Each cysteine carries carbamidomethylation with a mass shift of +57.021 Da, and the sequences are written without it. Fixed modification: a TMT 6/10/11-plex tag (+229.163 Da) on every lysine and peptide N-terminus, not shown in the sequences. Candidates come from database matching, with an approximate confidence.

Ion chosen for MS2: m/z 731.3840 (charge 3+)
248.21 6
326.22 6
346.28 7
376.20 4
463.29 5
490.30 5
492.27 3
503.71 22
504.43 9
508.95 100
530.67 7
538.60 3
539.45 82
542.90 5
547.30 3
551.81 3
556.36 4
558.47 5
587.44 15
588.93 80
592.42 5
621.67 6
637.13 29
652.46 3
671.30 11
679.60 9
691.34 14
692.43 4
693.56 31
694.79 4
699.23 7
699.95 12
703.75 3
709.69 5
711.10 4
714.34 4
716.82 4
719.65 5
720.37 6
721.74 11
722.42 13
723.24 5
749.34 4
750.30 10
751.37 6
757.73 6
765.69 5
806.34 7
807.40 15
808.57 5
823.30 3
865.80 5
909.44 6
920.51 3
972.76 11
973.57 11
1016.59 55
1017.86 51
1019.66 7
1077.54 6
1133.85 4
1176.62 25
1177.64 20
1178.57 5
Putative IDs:
- EMSATQEAVPLDPAM[Oxidation]K (prob. 99%)
Modified residues: oxidation on M15
Chemical formula: C88[13C]8H160N20[15N]2O31S2
Explained intensity: 60%
Backbone bonds with an ion: 9 of 15
Source protein: Importin subunit alpha (PAPYR_148, A0ABQ8UV00)
Residues: 57-72
Protein's organism: Paratrimastix pyriformis
Order not fixed by the main ion series: E1-M2, S3-T5, Q6-E7, P13-M15
Matched peaks: y(1) = 376.20 | b(2) = 490.30 | b(7)++ = 503.71 | y(7)++ = 508.95 | b(8)++ = 539.45 | y(8)++ = 558.47 | b(9)++ = 588.93 | b(10)++ = 637.13 | y(4) = 691.34 | y(4) M+1 = 692.43 | b(11)++ = 693.56 | y(11)++ = 722.42 | b(5) = 749.34 | y(5) = 806.34 | y(7) = 1016.59 | b(8) = 1077.54 | b(9) = 1176.62 | b(9) M+1 = 1177.64

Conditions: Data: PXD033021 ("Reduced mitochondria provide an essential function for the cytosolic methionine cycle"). Sample from Paratrimastix pyriformis. The sample: material: cells; tmt channels: differential centrifugation subcellular fractions (LOPIT). Proteins were subjected to digestion with trypsin. Mass spectrometer: Orbitrap Fusion. Fragmentation method: CID. Expect fragment mass errors of up to 0.5 m/z.